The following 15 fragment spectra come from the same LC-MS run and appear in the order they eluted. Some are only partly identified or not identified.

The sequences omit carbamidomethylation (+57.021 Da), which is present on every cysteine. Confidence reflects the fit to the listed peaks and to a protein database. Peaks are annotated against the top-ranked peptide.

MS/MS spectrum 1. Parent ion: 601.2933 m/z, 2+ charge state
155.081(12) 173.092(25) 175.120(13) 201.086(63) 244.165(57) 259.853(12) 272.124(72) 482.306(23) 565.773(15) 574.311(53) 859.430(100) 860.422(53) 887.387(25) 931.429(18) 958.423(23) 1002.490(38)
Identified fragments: 244.165 = y2 +PK, 859.430 = y8, 565.773 = y11 2+ +EAA, 201.086 = b2 +AE, 272.124 = b3 +A, 887.387 = b9, 958.423 = b10 +A, 173.092 = a2
Putative peptide: AEAAPAQPEAPK with a sodium ion in place of a proton (+21.982 Da) (unlocalised) (90%)
Organism: Pseudomonas aeruginosa
Measured neutral mass: 1200.572 Da

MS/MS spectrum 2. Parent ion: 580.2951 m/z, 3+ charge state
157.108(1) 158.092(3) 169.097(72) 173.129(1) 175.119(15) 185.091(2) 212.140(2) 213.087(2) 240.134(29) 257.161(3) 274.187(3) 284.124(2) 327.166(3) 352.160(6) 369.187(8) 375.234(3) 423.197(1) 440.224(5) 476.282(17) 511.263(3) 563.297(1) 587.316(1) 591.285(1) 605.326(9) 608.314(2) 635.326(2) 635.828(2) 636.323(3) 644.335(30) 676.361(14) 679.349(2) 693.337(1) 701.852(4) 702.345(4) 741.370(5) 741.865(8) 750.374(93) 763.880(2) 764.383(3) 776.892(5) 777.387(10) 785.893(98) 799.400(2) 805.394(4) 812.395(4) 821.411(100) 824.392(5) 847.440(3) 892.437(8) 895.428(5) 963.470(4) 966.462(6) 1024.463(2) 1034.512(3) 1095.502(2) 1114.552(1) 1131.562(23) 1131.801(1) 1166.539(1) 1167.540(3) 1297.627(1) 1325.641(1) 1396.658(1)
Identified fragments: 175.119 = y1 +R, 274.187 = y2 +V, 375.234 = y3 +T, 476.282 = y4 +T, 605.326 = y5 +E, 676.361 = y6 +A, 892.437 = y8 +SE, 963.470 = y9 +A, 1034.512 = y10 +A, 1131.562 = y11 +P, 644.335 = y12 2+ +R, 701.852 = y13 2+ +D, 750.374 = y14 2+ +P, 785.893 = y15 2+ +A, 821.411 = y16 2+ +A, 169.097 = b2 +PA, 240.134 = b3 +A, 608.314 = b6 +PDR, 847.440 = b9 +PAA, 157.108 = y1-H2O, 158.092 = y1-NH3, 257.161 = y2-NH3, 587.316 = y5-H2O, 635.326 = y12-H2O 2+, 635.828 = y12-NH3 2+, 693.337 = y13-NH3 2+, 741.370 = y14-H2O 2+, 741.865 = y14-NH3 2+, 776.892 = y15-H2O 2+, 777.387 = y15-NH3 2+, 591.285 = b6-NH3, 212.140 = a3, 185.091 = int. PD-CO, 213.087 = int. PD, 284.124 = int. APD, 327.166 = int. PAAS, 369.187 = int. PDR, 440.224 = int. APDR
Putative peptide: PAAPDRPAASEAETTVR (99%)
Molecular formula: C72H119N23O27
Error: -0.6 ppm
Organism: Pseudomonas aeruginosa
Measured neutral mass: 1737.863 Da

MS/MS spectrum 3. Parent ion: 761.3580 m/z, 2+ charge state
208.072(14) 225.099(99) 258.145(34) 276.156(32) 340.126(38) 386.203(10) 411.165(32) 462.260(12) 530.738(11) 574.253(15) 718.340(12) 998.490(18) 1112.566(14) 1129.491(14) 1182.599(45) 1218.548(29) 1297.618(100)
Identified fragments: 276.156 = y2 +EK, 462.260 = y4 +SV, 1182.599 = y11, 1297.618 = y12 +D, 225.099 = b2 +SH, 340.126 = b3 +D, 411.165 = b4 +A, 530.738 = b10 2+, 574.253 = b11 2+ +S, 258.145 = y2-H2O, 1129.491 = b11-H2O, 386.203 = int. SNAL
Putative peptide: SHDALESNALSVEK with a sodium ion in place of a proton (+21.982 Da) (unlocalised) (90%)
Organism: Pseudomonas aeruginosa
Measured neutral mass: 1520.701 Da

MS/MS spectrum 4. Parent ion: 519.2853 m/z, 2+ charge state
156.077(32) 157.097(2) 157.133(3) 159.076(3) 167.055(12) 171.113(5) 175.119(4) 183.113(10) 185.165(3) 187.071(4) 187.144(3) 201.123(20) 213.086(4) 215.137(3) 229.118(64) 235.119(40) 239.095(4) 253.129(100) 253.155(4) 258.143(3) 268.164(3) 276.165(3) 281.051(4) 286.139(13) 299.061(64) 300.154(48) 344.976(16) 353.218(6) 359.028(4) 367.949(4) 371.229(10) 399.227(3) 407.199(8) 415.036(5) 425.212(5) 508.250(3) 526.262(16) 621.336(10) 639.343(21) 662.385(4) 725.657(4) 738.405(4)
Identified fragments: 156.077 = y1 +H, 253.129 = y2 +P, 425.212 = y4 +AT, 526.262 = y5 +T, 639.343 = y6 +L, 738.405 = y7 +V, 229.118 = b2 +LD, 300.154 = b3 +A, 399.227 = b4 +V, 235.119 = y2-H2O, 407.199 = y4-H2O, 508.250 = y5-H2O, 621.336 = y6-H2O, 201.123 = a2, 371.229 = a4, 159.076 = int. DA-CO, 171.113 = int. AV, 187.071 = int. DA, 187.144 = int. LT-CO, 215.137 = int. LT, 286.139 = int. DAV
Putative peptide: LDAVLTATPH (99%)
Molecular formula: C46H76N12O15
Error: +0.7 ppm
Organism: Pseudomonas aeruginosa
Measured neutral mass: 1036.556 Da
Peptide ends: one end was not made by the enzyme

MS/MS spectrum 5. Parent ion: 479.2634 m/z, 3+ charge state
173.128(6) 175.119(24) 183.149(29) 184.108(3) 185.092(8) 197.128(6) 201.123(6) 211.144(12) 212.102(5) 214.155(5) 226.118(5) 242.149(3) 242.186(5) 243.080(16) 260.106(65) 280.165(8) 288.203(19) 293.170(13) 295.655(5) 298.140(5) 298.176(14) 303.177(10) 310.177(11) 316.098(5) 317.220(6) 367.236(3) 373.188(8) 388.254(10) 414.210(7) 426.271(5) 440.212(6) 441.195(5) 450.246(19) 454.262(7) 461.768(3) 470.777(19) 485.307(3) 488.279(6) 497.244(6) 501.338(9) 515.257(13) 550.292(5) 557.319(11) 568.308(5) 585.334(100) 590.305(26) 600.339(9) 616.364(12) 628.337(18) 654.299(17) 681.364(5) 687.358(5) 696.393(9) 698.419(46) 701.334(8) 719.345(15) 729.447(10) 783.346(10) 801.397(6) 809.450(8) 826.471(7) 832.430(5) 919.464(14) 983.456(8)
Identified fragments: 175.119 = y1 +R, 303.177 = y2 +Q, 450.246 = y3 +F, 654.299 = y5 +GM(ox), 783.346 = y6 +E, 983.456 = y8 +SL, 242.186 = b2 +IK, 590.305 = y5-CH4SO, 719.345 = y6-CH4SO, 832.430 = y7-CH4SO, 919.464 = y8-CH4SO
Putative peptide: IKPISLEGM(ox)FQR isolated at M+1 (80%)
Measured neutral mass: 1434.768 Da (M+1 peak)

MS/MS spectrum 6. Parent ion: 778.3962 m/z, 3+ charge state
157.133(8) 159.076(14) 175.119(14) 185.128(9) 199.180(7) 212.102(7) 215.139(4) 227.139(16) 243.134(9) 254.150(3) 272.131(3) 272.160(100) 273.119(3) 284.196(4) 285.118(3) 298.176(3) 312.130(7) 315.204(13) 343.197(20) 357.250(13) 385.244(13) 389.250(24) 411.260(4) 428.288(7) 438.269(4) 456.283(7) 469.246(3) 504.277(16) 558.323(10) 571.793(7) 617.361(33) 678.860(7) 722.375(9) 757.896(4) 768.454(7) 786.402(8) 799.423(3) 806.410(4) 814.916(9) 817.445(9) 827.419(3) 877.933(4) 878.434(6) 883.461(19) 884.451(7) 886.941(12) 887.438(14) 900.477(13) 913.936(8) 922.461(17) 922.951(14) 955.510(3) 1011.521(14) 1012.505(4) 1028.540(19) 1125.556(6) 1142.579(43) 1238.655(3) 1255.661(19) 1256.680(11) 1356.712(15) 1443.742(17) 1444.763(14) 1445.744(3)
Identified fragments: none
Putative peptide: unidentified
Measured neutral mass: 2332.167 Da

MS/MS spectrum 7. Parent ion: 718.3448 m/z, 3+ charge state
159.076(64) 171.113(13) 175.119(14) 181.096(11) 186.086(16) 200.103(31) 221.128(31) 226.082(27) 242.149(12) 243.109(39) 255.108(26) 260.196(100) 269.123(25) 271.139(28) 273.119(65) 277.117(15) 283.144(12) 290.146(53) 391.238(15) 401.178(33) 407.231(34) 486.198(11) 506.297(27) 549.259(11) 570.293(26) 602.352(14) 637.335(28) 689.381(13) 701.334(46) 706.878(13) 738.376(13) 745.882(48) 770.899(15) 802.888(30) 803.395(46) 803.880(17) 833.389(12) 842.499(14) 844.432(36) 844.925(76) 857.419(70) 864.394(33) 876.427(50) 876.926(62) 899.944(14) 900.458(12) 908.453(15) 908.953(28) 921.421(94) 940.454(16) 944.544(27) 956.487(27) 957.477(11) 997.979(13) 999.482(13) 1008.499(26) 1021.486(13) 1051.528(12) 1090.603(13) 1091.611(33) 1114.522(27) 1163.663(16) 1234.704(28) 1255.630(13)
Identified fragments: 260.196 = y2 +LK, 407.231 = y3 +M(ox), 570.293 = y4 +Y, 701.334 = y5 +M, 864.394 = y6 +Y, 921.421 = y7 +G, 738.376 = y12 2+, 802.888 = y13 2+ +E, 876.427 = y14 2+ +F, 940.454 = y15 2+ +Q, 159.076 = b2 +TG, 273.119 = b3 +N, 401.178 = b4 +Q, 833.389 = b7 +FER, 506.297 = y4-CH4SO, 637.335 = y5-CH4SO, 857.419 = y7-CH4SO, 956.487 = y8-CH4SO, 1255.630 = y11-CH4SO, 844.432 = y14-CH4SO 2+, 908.453 = y15-CH4SO 2+, 255.108 = b3-H2O, 1114.522 = b10-H2O, 803.395 = y13 2+ isotope, 876.926 = y14 2+ isotope, 908.953 = y15-CH4SO 2+ isotope
Putative peptide: TGNQFERPTTVGYMYM(ox)LK isolated at M+1 (98%)
Molecular formula: C95H146N24O29S2
Organism: Pseudomonas aeruginosa
Measured neutral mass: 2152.013 Da (M+1 peak)

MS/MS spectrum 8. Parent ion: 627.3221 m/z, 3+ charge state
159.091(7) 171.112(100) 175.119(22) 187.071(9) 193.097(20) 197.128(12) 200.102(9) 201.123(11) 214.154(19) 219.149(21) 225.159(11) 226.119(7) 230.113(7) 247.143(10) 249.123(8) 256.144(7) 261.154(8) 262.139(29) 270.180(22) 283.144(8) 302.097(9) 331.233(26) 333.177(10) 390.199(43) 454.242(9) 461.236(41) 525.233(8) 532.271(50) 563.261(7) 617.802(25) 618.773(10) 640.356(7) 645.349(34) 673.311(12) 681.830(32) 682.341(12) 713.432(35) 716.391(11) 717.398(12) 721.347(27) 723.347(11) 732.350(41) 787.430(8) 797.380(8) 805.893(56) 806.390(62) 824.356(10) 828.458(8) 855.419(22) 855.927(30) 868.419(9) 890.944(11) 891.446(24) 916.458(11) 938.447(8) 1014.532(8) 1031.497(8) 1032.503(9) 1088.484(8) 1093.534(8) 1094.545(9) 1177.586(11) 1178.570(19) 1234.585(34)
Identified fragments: 262.139 = y2 +DK, 333.177 = y3 +A, 390.199 = y4 +G, 461.236 = y5 +A, 532.271 = y6 +A, 645.349 = y7 +L, 716.391 = y8 +A, 787.430 = y9 +A, 938.447 = y10 +E(na), 1177.586 = y13 +PAA, 1234.585 = y14 +G, 617.802 = y14 2+, 681.830 = y15 2+ +Q, 732.350 = y16 2+ +T, 805.893 = y17 2+ +F, 855.419 = y18 2+ +V, 890.944 = y19 2+ +A, 171.112 = b2 +VA, 270.180 = b3 +V, 1093.534 = b11, 673.311 = y15-NH3 2+, 723.347 = y16-H2O 2+, 797.380 = y17-NH3 2+, 187.071 = int. AD, 200.102 = int. AAG, 219.149 = int. VF-CO, 226.119 = int. GPA, 230.113 = int. TQ, 247.143 = int. VF, 249.123 = int. FT, 806.390 = y17 2+ isotope, 855.927 = y18 2+ isotope, 1094.545 = b11 isotope
Putative peptide: VAVFTQGPAAEAALAAGADK, carrying a sodium ion in place of a proton (+21.982 Da) at an undetermined site (90%)
Organism: Pseudomonas aeruginosa
Measured neutral mass: 1878.944 Da

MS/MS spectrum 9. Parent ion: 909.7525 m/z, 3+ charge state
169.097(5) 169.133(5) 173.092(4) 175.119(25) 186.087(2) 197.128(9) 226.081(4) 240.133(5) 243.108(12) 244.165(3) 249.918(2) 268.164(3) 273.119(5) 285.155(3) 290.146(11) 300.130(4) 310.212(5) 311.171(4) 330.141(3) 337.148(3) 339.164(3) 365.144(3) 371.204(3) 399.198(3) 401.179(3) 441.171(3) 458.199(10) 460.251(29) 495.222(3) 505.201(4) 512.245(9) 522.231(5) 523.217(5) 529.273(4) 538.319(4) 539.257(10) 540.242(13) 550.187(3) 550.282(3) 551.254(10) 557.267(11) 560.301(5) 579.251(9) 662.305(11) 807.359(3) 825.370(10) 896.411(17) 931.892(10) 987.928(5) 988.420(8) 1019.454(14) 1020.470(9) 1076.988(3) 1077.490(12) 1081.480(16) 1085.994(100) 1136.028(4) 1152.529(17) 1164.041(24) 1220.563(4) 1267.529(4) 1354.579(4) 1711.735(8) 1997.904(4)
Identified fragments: 175.119 = y1 +R, 290.146 = y2 +D, 460.251 = y4 +AV, 662.305 = y6 +SD, 825.370 = y7 +Y, 896.411 = y8 +A, 1081.480 = y10 +GQ, 1152.529 = y11 +A, 1354.579 = y13 +SD, 987.928 = y18 2+, 1085.994 = y20 2+ +PV, 1164.041 = y22 2+ +GV, 273.119 = b3 +ASN, 401.179 = b4 +Q, 458.199 = b5 +G, 557.267 = b6 +V, 371.204 = y3-H2O, 807.359 = y7-H2O, 1076.988 = y20-H2O 2+, 1077.490 = y20-NH3 2+, 441.171 = b5-NH3, 539.257 = b6-H2O, 540.242 = b6-NH3, 529.273 = a6, 169.133 = int. VP-CO, 186.087 = int. QG, 197.128 = int. VP, 243.108 = int. NQ, 285.155 = int. QGV, 300.130 = int. NQG, 310.212 = int. PVI, 330.141 = int. SNQ, 399.198 = int. NQGV, 560.301 = int. PVILD(na)
Putative peptide: ASNQGVPVILDEQSDAGQAYSDAVDR plus a sodium ion in place of a proton (+21.982 Da), site not determined (90%)
Organism: Pseudomonas aeruginosa
Measured neutral mass: 2726.236 Da

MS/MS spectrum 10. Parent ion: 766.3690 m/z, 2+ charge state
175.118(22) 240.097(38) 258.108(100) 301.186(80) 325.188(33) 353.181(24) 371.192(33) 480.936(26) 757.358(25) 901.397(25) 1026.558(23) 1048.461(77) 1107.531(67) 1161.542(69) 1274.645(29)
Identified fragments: 901.397 = y7, 1048.461 = y8 +F, 1161.542 = y9 +I, 1274.645 = y10 +I, 258.108 = b2 +EQ, 371.192 = b3 +I, 1107.531 = b9, 240.097 = b2-H2O, 353.181 = b3-H2O, 757.358 = precursor-H2O 2+
Putative peptide: EQIIFPEIDYDK and a sodium ion in place of a proton (+21.982 Da), position not fixed by the fragments (40%)
Measured neutral mass: 1530.723 Da

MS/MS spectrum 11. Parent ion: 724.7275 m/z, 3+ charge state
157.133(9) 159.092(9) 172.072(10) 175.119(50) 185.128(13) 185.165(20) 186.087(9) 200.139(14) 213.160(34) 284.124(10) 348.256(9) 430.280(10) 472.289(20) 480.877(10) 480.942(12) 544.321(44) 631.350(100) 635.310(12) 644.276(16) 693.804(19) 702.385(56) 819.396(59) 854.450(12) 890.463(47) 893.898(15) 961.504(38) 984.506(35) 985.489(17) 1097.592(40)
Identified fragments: 175.119 = y1 +R, 430.280 = y4 +ALA, 544.321 = y6 +GG, 631.350 = y7 +S, 702.385 = y8 +A, 890.463 = y10 +ST, 961.504 = y11 +A, 213.160 = b2 +LV, 984.506 = b9, 1097.592 = b10 +L, 185.165 = a2, 157.133 = int. LA-CO, 185.128 = int. LA, 186.087 = int. NA
Putative peptide: LVLEQTNADLLASTASGGALAR isolated at M+1 (90%)
Molecular formula: C92H159N27O33
Organism: Pseudomonas aeruginosa
Measured neutral mass: 2171.161 Da (M+1 peak)

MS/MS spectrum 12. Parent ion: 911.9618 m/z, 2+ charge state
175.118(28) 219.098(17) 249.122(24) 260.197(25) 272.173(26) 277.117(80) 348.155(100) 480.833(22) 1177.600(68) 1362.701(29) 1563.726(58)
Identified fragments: 260.197 = y2 +LK, 1177.600 = y11, 1362.701 = y13 +AN, 277.117 = b2 +FE, 348.155 = b3 +A, 1563.726 = b15, 249.122 = a2
Putative peptide: FEALANPELLEGGAELK with a sodium ion in place of a proton (+21.982 Da); the site is not settled (40%)
Measured neutral mass: 1821.909 Da

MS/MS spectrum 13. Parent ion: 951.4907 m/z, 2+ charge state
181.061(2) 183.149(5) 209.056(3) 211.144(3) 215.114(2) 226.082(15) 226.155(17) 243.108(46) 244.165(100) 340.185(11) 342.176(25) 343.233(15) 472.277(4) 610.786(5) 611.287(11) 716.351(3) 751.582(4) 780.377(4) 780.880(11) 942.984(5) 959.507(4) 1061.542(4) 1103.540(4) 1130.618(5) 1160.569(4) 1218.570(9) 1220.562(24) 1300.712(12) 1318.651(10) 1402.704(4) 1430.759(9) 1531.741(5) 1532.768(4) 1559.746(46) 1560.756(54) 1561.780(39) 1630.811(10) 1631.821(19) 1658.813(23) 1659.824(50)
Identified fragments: none
Putative peptide: unidentified
Measured neutral mass: 1900.967 Da

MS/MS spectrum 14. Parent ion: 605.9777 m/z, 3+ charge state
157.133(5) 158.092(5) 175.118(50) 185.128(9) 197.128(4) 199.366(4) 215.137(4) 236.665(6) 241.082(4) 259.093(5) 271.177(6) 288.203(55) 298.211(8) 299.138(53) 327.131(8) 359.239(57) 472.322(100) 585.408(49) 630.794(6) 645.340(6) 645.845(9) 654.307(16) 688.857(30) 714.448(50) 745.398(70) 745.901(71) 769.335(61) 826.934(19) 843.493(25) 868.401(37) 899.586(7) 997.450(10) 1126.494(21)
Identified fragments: 175.118 = y1 +R, 288.203 = y2 +L, 714.448 = y6, 645.340 = y11 2+, 688.857 = y12 2+ +S, 745.398 = y13 2+ +L, 826.934 = y14 2+ +Y, 327.131 = b2 +YY, 158.092 = y1-NH3, 271.177 = y2-NH3, 299.138 = a2, 157.133 = int. AI-CO, 185.128 = int. AI, 298.211 = int. AIL, 645.845 = y11 2+ isotope, 745.901 = y13 2+ isotope
Putative peptide: YYLSPEQAQAILELR, carrying a sodium ion in place of a proton (+21.982 Da) at an undetermined site (90%)
Organism: Pseudomonas aeruginosa
Measured neutral mass: 1814.911 Da

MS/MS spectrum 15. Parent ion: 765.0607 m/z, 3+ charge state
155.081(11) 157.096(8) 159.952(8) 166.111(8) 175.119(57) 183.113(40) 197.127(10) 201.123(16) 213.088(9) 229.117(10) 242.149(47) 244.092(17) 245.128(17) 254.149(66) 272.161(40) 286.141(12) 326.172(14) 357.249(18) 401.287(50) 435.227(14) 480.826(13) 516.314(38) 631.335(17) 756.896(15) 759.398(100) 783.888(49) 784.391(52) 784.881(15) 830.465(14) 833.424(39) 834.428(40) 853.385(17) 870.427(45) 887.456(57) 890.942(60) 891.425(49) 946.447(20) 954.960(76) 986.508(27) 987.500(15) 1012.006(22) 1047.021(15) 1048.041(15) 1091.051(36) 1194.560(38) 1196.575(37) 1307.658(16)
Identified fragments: 175.119 = y1 +R, 401.287 = y3 +IL, 516.314 = y4 +D, 631.335 = y5 +D, 759.398 = y7 +GA, 887.456 = y8 +Q, 783.888 = y15 2+, 833.424 = y16 2+ +V, 890.942 = y17 2+ +D, 954.960 = y18 2+ +Q, 1047.021 = y20 2+ +AL, 201.123 = b2 +LS, 272.161 = b3 +A, 1194.560 = b12, 1307.658 = b13 +L, 870.427 = y8-NH3, 435.227 = y8-H2O 2+, 946.447 = y18-NH3 2+, 183.113 = b2-H2O, 254.149 = b3-H2O, 157.096 = int. VG, 229.117 = int. DI, 242.149 = int. LQ, 244.092 = int. QD, 784.391 = y15 2+ isotope
Putative peptide: LSALQDVGSATELVQGADDILR plus a sodium ion in place of a proton (+21.982 Da), site not determined (90%)
Organism: Pseudomonas aeruginosa
Measured neutral mass: 2292.160 Da

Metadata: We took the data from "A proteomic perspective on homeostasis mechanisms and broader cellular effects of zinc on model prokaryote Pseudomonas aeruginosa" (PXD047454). Source organism: Pseudomonas aeruginosa PAO1. Cell pellets lysed in HEPES/SDS, benzonase, DTT/iodoacetamide, magnetic bead (SP3-like) clean-up, trypsin digestion; C18 nanoLC 240-min gradient on Q Exactive, DDA top10 and DIA 24 m/z windows. Proteins were cut into peptides with trypsin. Measurements were performed with Q Exactive as the instrument.